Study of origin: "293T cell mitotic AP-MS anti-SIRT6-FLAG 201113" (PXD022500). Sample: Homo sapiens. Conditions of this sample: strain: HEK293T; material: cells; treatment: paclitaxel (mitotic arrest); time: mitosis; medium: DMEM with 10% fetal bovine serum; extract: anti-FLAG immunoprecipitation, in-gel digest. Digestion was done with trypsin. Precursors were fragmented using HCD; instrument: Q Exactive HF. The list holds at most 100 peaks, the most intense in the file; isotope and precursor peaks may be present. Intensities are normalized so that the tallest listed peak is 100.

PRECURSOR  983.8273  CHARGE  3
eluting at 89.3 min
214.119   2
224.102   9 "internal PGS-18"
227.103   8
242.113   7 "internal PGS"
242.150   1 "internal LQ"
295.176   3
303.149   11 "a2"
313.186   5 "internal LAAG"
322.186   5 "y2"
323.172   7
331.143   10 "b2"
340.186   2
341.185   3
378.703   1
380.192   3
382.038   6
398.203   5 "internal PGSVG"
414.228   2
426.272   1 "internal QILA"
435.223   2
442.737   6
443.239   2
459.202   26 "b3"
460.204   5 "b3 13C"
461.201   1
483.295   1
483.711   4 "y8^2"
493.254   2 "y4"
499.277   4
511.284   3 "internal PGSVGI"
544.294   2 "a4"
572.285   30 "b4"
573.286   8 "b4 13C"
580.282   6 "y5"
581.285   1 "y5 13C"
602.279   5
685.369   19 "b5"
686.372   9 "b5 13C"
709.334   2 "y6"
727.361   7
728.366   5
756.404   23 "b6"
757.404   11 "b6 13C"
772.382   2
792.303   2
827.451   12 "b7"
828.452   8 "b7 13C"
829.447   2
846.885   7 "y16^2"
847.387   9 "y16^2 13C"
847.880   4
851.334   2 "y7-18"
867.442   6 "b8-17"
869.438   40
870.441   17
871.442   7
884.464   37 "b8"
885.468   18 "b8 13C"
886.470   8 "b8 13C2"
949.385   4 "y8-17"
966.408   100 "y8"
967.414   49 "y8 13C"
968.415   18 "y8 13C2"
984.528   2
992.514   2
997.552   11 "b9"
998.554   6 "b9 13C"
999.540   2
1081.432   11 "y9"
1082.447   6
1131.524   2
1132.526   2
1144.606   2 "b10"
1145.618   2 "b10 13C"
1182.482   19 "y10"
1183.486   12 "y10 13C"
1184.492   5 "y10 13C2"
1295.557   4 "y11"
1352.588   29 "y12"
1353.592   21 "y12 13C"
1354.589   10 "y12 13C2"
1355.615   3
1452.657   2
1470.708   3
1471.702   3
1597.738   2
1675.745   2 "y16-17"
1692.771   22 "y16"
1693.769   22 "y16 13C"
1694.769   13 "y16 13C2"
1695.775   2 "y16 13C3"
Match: [Carbamidomethyl]-C[Carbamidomethyl]LQILAAGLFLPGSVGITDPC[Carbamidomethyl]ESGNFR
Confidence: likely, 75%
Observed mass: 2948.460 Da